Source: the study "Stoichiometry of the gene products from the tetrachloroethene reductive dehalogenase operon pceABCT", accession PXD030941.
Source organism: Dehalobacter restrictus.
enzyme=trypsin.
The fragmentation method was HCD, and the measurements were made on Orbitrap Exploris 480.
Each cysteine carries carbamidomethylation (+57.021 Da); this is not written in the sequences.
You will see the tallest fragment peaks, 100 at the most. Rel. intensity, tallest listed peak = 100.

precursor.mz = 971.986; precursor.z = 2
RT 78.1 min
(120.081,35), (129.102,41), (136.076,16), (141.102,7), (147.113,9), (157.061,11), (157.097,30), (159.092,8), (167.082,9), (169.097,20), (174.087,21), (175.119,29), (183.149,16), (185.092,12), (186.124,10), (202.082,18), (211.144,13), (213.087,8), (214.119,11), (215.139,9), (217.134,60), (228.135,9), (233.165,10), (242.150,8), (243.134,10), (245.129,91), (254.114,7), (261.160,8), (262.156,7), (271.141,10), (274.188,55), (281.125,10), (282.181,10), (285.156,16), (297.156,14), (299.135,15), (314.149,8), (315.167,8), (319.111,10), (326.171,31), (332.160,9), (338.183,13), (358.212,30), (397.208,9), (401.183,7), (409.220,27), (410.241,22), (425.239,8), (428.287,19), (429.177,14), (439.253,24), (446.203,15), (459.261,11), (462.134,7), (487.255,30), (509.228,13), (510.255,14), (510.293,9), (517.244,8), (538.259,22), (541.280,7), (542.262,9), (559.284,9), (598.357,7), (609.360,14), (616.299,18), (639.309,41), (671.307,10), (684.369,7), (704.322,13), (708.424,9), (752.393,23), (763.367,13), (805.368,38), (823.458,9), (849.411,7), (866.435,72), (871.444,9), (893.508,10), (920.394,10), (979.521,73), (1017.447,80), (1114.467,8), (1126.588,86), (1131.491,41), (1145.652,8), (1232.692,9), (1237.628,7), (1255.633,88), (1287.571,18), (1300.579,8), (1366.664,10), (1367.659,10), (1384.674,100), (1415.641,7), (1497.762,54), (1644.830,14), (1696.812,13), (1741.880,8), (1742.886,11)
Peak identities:
y1 +R: 175.119
y2 +Y: 338.183
y3 +A: 409.220
y4 +E: 538.259
y5 +T: 639.309
y6 +L: 752.393
y7 +N: 866.435
y8 +L: 979.521
y9 +F: 1126.588
y10 +E: 1255.633
y11 +E: 1384.674
y12 +L: 1497.762
y13 +F: 1644.830
y14 +P: 1741.880
y14(2+): 871.444
b2 +NS: 202.082
b3 +P: 299.135
b4 +F: 446.203
b5 +L: 559.284
y7-NH3: 849.411
y10-H2O: 1237.628
y11-H2O: 1366.664
y11-NH3: 1367.659
b3-H2O: 281.125
b4-NH3: 429.177
b5-H2O: 541.280
b5-NH3: 542.262
b6-NH3: 671.307
a2: 174.087
a3: 271.141
internal SP-CO: 157.097
internal SP-H2O: 167.082
internal SP: 185.092
internal LT: 215.139
internal PF-CO: 217.134
internal LN: 228.135
internal FL-CO: 233.165
internal LE: 243.134
internal PF: 245.129
internal FL: 261.160
internal SPF-H2O: 314.149
internal SPF: 332.160
internal PFL: 358.212
internal PFLE: 487.255
internal PFLEE: 616.299
internal PFLEEF: 763.367
immonium F: 120.081
immonium Y: 136.076
y14 13C: 1742.886
Shortlist:
1) NSPFLEEFLNLTEAYR 99%
Mods: none; Chemical formula: C89H131N21O28; Backbone bonds with an ion: 14 of 15; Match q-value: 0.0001; Protein match: FAD-dependent thymidylate synthase (GQ588_02615, A0A857DEC8); Taxon: Dehalobacter restrictus; Observed mass: 1941.957 Da; Residues the ladder does not order: N1-S2